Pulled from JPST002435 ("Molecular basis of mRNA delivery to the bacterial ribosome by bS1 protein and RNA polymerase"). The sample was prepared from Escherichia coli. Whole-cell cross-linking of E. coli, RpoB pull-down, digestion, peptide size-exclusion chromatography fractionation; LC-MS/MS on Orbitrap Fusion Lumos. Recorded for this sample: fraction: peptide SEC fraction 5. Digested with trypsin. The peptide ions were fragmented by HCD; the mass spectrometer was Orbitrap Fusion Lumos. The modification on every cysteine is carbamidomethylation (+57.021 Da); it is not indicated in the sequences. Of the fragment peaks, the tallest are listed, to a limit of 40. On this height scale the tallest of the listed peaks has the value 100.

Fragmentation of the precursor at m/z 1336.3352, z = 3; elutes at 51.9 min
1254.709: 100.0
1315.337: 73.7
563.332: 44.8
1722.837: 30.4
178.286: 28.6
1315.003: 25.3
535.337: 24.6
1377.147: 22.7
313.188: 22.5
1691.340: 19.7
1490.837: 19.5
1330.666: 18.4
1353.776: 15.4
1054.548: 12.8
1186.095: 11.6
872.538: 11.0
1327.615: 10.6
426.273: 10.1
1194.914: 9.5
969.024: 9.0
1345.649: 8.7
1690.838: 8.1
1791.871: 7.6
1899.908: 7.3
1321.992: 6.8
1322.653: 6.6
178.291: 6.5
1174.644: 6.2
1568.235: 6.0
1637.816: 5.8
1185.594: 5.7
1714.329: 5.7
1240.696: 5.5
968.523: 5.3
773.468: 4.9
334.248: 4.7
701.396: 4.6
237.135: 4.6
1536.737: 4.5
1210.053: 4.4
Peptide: AIQLHPLVCAAYNADFDGDQM[+15.9949]AVHVPLTLEAQLE[+14.0157]AR, probability 35%
Observed mass: 4005.984 Da
Marked peaks:
1254.709: 100.0 (y11)
1315.337: 73.7 (precursor-CH4SO^3+ isotope)
563.332: 44.8 (b5)
1722.837: 30.4 (y31^2+)
178.286: 28.6 (?)
1315.003: 25.3 (precursor-CH4SO^3+)
535.337: 24.6 (a5)
1377.147: 22.7 (b25^2+)
313.188: 22.5 (b3)
1691.340: 19.7 (y31-CH4SO^2+ isotope)
1490.837: 19.5 (y13)
1330.666: 18.4 (precursor-NH3^3+)
1353.776: 15.4 (y12)
1054.548: 12.8 (y19^2+)
1186.095: 11.6 (y21^2+ isotope)
872.538: 11.0 (b8)
1327.615: 10.6 (b24^2+)
426.273: 10.1 (b4)
1194.914: 9.5 (?)
969.024: 9.0 (y17^2+ isotope)
1345.649: 8.7 (?)
1690.838: 8.1 (y31-CH4SO^2+)
1791.871: 7.6 (?)
1899.908: 7.3 (b17)
1321.992: 6.8 (?)
1322.653: 6.6 (?)
178.291: 6.5 (?)
1174.644: 6.2 (b11)
1568.235: 6.0 (y28^2+)
1637.816: 5.8 (b15)
1185.594: 5.7 (y21^2+)
1714.329: 5.7 (y31-NH3^2+)
1240.696: 5.5 (?)
968.523: 5.3 (y17^2+)
773.468: 4.9 (b7)
334.248: 4.7 (?)
701.396: 4.6 (y6)
237.135: 4.6 (internal-VH)
1536.737: 4.5 (?)
1210.053: 4.4 (?)